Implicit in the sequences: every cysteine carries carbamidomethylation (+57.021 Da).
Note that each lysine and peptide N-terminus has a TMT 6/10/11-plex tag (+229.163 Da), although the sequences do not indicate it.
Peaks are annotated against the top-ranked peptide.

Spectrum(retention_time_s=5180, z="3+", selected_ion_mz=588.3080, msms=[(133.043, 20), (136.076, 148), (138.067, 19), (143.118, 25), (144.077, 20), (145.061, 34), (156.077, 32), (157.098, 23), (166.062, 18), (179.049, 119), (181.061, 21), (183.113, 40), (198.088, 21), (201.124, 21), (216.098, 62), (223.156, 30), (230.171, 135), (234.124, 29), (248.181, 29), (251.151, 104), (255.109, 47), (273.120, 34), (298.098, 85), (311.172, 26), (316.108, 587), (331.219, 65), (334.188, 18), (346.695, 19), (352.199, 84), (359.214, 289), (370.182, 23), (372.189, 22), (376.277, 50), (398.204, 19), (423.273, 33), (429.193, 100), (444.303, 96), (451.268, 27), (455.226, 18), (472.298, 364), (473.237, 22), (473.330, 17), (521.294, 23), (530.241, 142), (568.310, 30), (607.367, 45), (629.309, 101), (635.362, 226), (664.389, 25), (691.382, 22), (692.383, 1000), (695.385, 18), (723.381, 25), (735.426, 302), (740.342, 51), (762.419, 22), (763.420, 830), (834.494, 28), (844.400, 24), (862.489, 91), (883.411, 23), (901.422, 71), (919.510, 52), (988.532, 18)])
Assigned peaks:
179.05	y1 +C
316.11	y2 +H
429.19	y3 +L
530.24	y4 +T
629.31	y5 +V
844.40	y7 +SQ
901.42	y8 +G
359.21	b1 +E
472.30	b2 +I
635.36	b3 +Y
692.38	b4 +G
763.42	b5 +A
862.49	b6 +V
919.51	b7 +G
298.10	y2-H2O
740.34	y6-NH3
370.18	y6-H2O^2
883.41	y8-H2O
988.53	b8-H2O
331.22	a1
444.30	a2
607.37	a3
664.39	a4
735.43	a5
834.49	a6
145.06	internal GS
157.10	internal VG
183.11	internal VT-H2O
198.09	internal SQ-H2O
201.12	internal VT
216.10	internal SQ
223.16	internal LH-CO
251.15	internal LH
255.11	internal GSQ-H2O
273.12	internal GSQ
334.19	internal TLH-H2O
352.20	internal TLH
372.19	internal VGSQ
451.27	internal VTLH
133.04	immonium C(cam)
136.08	immonium Y
230.17	intact tag
Assignment: EIYGAVGSQVTLHC (very strong)
Molecular formula: C74[13C]4H124N19[15N]O24S | Calculated mass: 1761.8923 Da | Precursor mass error: +5.6 ppm | Explained intensity: 91% | Bonds covered: 12 of 13 | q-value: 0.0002 | Protein match: Myelin protein P0 (Mpz, P27573) | Observed mass: 1761.902 Da | Peptide ends: one end was not made by the enzyme | Stretches of unproven order: S8-Q9

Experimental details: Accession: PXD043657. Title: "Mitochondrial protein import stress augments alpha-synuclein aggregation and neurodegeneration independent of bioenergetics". The sample was obtained from Mus musculus. The sample was digested using trypsin. The instrument in this experiment was Orbitrap Fusion Lumos.